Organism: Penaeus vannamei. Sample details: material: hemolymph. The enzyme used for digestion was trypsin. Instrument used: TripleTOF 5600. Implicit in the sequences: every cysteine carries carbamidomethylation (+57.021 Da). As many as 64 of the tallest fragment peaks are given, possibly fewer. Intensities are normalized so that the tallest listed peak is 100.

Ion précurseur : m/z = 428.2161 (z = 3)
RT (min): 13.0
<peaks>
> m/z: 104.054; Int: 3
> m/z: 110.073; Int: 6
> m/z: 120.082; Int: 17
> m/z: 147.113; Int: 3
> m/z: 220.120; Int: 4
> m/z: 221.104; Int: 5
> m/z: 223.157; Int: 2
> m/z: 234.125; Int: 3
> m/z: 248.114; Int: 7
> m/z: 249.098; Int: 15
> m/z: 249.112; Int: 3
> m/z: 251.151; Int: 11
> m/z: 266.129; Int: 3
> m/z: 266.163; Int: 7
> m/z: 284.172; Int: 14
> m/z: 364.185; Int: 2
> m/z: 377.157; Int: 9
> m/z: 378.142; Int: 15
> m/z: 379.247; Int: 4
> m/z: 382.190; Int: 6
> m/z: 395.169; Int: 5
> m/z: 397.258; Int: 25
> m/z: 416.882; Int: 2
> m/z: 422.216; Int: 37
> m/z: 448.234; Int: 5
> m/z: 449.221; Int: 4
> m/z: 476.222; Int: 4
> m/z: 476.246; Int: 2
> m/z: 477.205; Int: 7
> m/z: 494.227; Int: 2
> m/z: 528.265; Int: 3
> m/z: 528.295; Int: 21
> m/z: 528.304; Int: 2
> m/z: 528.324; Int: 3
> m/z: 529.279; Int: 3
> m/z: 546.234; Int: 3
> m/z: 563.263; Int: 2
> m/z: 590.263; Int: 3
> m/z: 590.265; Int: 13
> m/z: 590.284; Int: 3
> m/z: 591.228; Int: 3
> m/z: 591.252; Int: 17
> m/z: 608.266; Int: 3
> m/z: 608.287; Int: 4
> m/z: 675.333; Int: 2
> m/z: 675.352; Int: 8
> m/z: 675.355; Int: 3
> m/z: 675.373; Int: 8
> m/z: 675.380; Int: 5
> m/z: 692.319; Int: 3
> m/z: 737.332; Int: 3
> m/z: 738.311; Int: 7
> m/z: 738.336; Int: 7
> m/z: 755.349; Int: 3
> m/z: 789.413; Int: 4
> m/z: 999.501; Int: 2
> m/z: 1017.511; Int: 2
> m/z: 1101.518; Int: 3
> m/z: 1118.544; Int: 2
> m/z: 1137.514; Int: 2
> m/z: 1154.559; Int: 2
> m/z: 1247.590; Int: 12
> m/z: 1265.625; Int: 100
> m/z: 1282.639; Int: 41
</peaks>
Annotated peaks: y1 +K = 147.113, y2 +H = 284.172, y3 +L = 397.258, y4 +M = 528.295, y5 +F = 675.373, y6 +N = 789.413, y8 +EV = 1017.511, y9 +H = 1154.559, b2 +QH = 266.129, b3 +E = 395.169, b4 +V = 494.227, b5 +N = 608.287, b6 +F = 755.349, y2-H2O = 266.163, y3-H2O = 379.247, y8-H2O = 999.501, b2-H2O = 248.114, b2-NH3 = 249.098, b3-H2O = 377.157, b3-NH3 = 378.142, b4-H2O = 476.222, b4-NH3 = 477.205, b5-H2O = 590.265, b5-NH3 = 591.252, b6-H2O = 737.332, b6-NH3 = 738.311, precursor-H2O+++ = 422.216, precursor = 1282.639, int(LH-CO) = 223.157, int(LH) = 251.151, int(MLH) = 382.190, Imm-M = 104.054, Imm-H = 110.073, Imm-F = 120.082
Plausible peptides:
  QHEVNFMLHK, 99%
Mods: none | Molecular formula: C57H87N17O15S | Calculated mass: 1281.6288 Da | Bond coverage: 9 of 9 | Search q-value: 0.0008 | Neutral mass: 1281.626 Da